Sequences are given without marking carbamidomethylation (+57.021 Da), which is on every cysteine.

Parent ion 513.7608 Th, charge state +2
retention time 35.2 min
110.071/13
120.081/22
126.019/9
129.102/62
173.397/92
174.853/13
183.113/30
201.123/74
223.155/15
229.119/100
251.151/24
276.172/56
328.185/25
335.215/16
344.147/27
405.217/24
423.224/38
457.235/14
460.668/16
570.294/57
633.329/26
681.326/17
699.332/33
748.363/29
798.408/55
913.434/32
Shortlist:
1) LDVEFKEF: very high, 99%
Calculated mass: 1025.5070 Da | Mass error: +0.1 ppm | Explained intensity: 62% | Source protein: Heavy metal-binding domain-containing protein (FEAC_28580, A0A0D8FQK1) | Residues: 112-119 | Observed mass: 1025.507 Da | Order not shown by the fragments: K6-F8
Assigned peaks:
110.071/13 [?]
120.081/22 [immonium F]
126.019/9 [?]
129.102/62 [?]
173.397/92 [?]
174.853/13 [?]
183.113/30 [?]
201.123/74 [a2]
223.155/15 [?]
229.119/100 [b2]
251.151/24 [?]
276.172/56 [internal-FK]
328.185/25 [b3]
335.215/16 [?]
344.147/27 [internal-DVE]
405.217/24 [y3-H2O]
423.224/38 [y3]
457.235/14 [b4]
460.668/16 [?]
570.294/57 [y4]
633.329/26 [?]
681.326/17 [y5-H2O]
699.332/33 [y5]
748.363/29 [?]
798.408/55 [y6]
913.434/32 [y7]

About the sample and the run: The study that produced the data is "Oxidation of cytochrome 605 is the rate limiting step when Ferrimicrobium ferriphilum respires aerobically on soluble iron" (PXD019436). Biological source: Ferrimicrobium acidiphilum DSM 19497. Recorded for this sample: run type: fraction series; strain: DSM 19497; material: cells; fraction: basic reverse phase fraction 07. Proteins were cut into peptides with trypsin. Note that the data were acquired on Orbitrap Fusion with HCD fragmentation.